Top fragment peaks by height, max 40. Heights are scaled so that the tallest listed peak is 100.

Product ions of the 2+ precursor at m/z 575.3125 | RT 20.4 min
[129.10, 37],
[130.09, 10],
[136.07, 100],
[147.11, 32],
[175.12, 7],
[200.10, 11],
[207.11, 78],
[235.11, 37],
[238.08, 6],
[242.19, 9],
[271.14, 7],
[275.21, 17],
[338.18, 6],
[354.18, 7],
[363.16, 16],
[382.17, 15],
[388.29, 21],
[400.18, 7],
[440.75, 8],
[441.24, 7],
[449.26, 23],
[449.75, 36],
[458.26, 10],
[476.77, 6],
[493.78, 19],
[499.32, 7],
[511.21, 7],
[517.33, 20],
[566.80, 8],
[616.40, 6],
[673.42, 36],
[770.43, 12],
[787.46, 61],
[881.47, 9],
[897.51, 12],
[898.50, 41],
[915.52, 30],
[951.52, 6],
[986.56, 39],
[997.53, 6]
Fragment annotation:
136.07,immonium Y
207.11,a2
787.46,y7
898.50,y8-NH3
986.56,y9
129.10,y1-H2O
235.11,b2
673.42,y6
449.75,y8-NH3^2
147.11,y1
915.52,y8
449.26,y8-H2O^2
388.29,y3
517.33,y4
493.78,y9^2
275.21,y2
363.16,b3
897.51,y8-H2O
770.43,y7-NH3
200.10,AQ internal
130.09,y1-NH3
458.26,y8^2
242.19,LK internal
566.80,p-NH3^2
499.32,y4-H2O
271.14,NGV internal
400.18,NGVE internal
616.40,y5
Sequence: YAQNGVELKK, 0.99
Mods: none
Molecular formula: C51H84N14O16
Monoisotopic mass: 1148.6190 Da
Matched intensity: 89%
Taxon: Flavobacterium johnsoniae
Observed mass: 1148.610 Da
Specificity: one end was not made by the enzyme

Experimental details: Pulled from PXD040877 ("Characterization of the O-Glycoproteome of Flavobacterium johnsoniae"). Organism of origin: Flavobacterium johnsoniae UW101. The proteins were cleaved with trypsin. Source instrument: Orbitrap Fusion Lumos.